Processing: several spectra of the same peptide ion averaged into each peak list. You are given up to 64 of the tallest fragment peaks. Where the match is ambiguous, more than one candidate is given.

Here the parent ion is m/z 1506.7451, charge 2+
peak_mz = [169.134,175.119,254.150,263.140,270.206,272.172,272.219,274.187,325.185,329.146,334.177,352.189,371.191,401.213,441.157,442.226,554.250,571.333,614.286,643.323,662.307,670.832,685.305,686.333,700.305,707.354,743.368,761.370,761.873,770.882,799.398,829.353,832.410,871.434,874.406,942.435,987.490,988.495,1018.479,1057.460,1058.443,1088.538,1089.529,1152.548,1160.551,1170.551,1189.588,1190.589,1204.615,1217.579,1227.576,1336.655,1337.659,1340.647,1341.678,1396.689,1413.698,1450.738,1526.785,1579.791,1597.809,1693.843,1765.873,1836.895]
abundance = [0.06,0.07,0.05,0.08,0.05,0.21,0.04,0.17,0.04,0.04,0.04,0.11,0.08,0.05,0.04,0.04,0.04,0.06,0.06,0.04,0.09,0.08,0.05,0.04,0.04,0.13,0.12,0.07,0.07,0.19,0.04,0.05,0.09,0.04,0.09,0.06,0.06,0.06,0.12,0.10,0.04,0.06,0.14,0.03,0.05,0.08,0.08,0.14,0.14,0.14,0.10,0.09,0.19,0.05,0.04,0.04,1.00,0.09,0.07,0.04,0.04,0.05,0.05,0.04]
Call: DLEELDIGIQAM[Oxidation]AAIPVGAAGEGIGESDVR
Certainty: highly likely
PTMs: oxidation on M12
Share of listed intensity explained: 41%
Backbone bonds with an ion: 11 of 29
Source protein: Regulator of ribonuclease activity A (rraA, P0A8R0)
Location: 101-130
Species: Escherichia coli
Peak identities:
1413.698  y15
274.187  y2
1089.529  y11
1217.579  y13
707.354  y15^2+
1018.479  y10
832.410  y8
662.307  y6
1526.785  y16
175.119  y1
254.150  int(PVG)
1160.551  y12
799.398  y17^2+
1579.791  y17-H2O
1396.689  y15-NH3
1597.809  y17
325.185  int(PVGA)
329.146  int(AAGE)

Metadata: Species: Escherichia coli. Tandem mass spectra were obtained by HCD.